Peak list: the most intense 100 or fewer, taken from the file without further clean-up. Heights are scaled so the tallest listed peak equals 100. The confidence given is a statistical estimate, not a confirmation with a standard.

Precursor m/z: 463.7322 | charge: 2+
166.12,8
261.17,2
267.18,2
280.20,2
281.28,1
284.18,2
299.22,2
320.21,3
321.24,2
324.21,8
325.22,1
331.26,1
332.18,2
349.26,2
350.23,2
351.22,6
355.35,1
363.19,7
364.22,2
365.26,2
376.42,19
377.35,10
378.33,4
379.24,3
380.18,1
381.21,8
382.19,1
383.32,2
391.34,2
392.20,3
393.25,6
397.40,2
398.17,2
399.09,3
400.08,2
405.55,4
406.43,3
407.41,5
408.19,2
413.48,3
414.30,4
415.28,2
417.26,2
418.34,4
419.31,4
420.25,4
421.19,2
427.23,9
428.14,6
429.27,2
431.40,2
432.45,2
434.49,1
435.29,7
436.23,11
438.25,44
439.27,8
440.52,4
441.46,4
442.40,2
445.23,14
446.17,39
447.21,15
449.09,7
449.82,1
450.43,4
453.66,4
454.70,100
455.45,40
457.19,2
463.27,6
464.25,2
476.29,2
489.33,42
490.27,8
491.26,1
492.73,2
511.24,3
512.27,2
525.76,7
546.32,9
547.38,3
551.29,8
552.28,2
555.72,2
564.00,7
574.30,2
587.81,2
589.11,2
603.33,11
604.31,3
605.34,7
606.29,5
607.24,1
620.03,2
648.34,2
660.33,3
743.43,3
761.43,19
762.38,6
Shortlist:
1. IFDLGGGTF	99%
Modifications: none | Molecular formula: C44H63N9O13 | Theoretical neutral mass: 925.4545 Da | Share of listed intensity explained: 47% | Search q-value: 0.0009 | Observed mass: 925.450 Da | Order not shown by the fragments: I1-F2
What each peak is: y1 (166.12), b2 (261.17), y2 (267.18), y3 (324.21), y4-H2O (363.19), y4-H2O M+1 (364.22), y4 (381.21), y4 M+1 (382.19), y5-H2O (420.25), y5 (438.25), y5 M+1 (439.27), parent-H2O(2+) (454.70), b4 (489.33), b4 M+1 (490.27), b5 (546.32), b5 M+1 (547.38), y6 (551.29), y6 M+1 (552.28), b6 (603.33), b6 M+1 (604.31), b7 (660.33), b8-H2O (743.43), b8 (761.43), b8 M+1 (762.38)

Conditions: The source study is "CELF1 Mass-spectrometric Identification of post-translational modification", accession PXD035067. Biological source: Homo sapiens. GFP-trap immunoprecipitation of GFP-CELF1, SDS-PAGE gel excision (50-120 kDa), trypsin or chymotrypsin digestion; nano-LC C18 45 min gradient, Orbitrap Fusion Lumos DDA top 30, CID ion trap MS/MS; Mascot search with phospho and GlyGly modifications. Sample details: strain: MCF-10A; material: cells, GFP-CELF1 immunoprecipitate gel band; genotype: overexpression of GFP-tagged wild-type CELF1; extract: chymotrypsin digest. The digesting enzyme was chymotrypsin. Mass spectrometer Orbitrap Fusion Lumos, fragmentation CID. Fragment tolerance: 0.5 m/z.